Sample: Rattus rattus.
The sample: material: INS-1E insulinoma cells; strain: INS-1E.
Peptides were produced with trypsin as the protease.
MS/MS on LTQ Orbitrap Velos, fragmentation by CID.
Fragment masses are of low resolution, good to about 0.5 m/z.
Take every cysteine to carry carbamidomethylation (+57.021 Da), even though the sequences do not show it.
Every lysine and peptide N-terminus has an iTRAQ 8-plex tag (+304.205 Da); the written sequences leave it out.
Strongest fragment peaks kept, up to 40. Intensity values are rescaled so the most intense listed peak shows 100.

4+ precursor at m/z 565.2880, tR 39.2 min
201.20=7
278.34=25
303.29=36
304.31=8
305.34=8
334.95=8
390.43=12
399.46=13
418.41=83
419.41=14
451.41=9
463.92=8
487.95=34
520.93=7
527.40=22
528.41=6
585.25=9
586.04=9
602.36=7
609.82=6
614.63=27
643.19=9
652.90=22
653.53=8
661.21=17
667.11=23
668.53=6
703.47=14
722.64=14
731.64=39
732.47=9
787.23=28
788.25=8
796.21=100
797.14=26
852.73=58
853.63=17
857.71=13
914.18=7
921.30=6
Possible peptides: {"IHIEENEDRDTGLEQR": "very high, 99%"}
Modifications: only the fixed ones
Molecular formula: C86[13C]7H152N29[15N]O35
Precursor error: -0.6 ppm
Bond coverage: 12 of 15
Residues whose order the peaks leave open: E7-D8, R9-D10, Q15-R16
Assignments: 278.34 = b2++, 303.29 = y2, 334.95 = b3++, 390.43 = a1, 399.46 = b4++, 418.41 = b1, 419.41 = b1 M+1, 463.92 = b5++, 487.95 = y8++, 520.93 = b6++, 527.40 = a2 or y4-H2O, 585.25 = b7++ or y5-NH3, 602.36 = y5, 614.63 = y15+++, 643.19 = b8++, 652.90 = b14+++, 667.11 = y11++, 668.53 = b3, 703.47 = y6, 722.64 = y12-H2O++, 731.64 = y12++, 796.21 = y13++, 852.73 = y14++, 857.71 = b12++, 914.18 = b13++, 921.30 = y15++